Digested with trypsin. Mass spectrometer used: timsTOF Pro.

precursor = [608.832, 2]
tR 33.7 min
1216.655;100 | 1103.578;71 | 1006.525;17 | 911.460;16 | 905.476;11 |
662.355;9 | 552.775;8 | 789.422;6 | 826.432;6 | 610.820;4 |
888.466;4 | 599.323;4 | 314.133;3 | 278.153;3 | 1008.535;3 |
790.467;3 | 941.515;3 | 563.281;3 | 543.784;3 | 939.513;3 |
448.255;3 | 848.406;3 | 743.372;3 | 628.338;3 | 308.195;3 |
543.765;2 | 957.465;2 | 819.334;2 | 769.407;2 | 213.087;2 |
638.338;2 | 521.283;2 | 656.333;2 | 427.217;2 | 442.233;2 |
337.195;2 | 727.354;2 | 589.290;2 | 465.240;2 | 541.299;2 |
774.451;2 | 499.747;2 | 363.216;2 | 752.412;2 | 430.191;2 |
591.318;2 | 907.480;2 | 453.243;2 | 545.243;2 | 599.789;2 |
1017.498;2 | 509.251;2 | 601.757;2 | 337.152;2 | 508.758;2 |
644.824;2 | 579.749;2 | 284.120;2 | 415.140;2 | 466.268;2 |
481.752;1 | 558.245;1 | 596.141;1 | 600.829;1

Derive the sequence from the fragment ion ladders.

The precursor sits at m/z 608.832 with charge 2+, so the neutral mass is 1215.649 Da.

y series, read from the C-terminus, beginning at water plus a proton (19.018):
y2 278.153: +259.135 = a gap that could be K + M
y4 448.255: +170.102 = a gap that could be A + V, or G + L/I
y5 563.281: +115.026 = D
y6 662.355: +99.074 = V
y8 905.476: +243.121 = a gap that could be D + K, or R + S
y9 1006.525: +101.049 = T
y10 1103.578: +97.053 = P
Step from the last y ion to MH+: 113.08 = L/I

From the N-terminus, the b series, with one proton (1.007) as its origin:
b 427.217: +426.210 = residues not identified by this step
b 769.407: +342.190 = a gap that could be R + W
b 939.513: +170.106 = a gap that could be A + V, or G + L/I
From the last b ion up to MH+ less water: 259.13 = a gap that could be K + M

The complement of y 905.476 lies 115.03 from b 427.217: D
The complement of y 662.355 lies 128.09 from b 427.217: K

These singly charged ions give only part of the sequence: LPTDKVD<170.106><259.135>. L stands for leucine or isoleucine, which have the same mass.

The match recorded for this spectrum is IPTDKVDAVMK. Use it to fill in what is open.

- AV: calculated 170.106, observed 170.106
- MK: calculated 259.135, observed 259.135
Total: 1215.653 Da calculated, 1215.649 Da from the precursor.

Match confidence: 99%
Fragment matches: 278.153 [y2] | 314.133 [internal-PTD] | 427.217 [b4] | 448.255 [y4] | 453.243 [y8^2] | 541.299 [internal-PTDKV] | 543.784 [y10-NH3^2] | 563.281 [y5] | 662.355 [y6] | 769.407 [b7] | 905.476 [y8] | 939.513 [b9] | 1006.525 [y9] | 1103.578 [y10] | 1216.655 [precursor]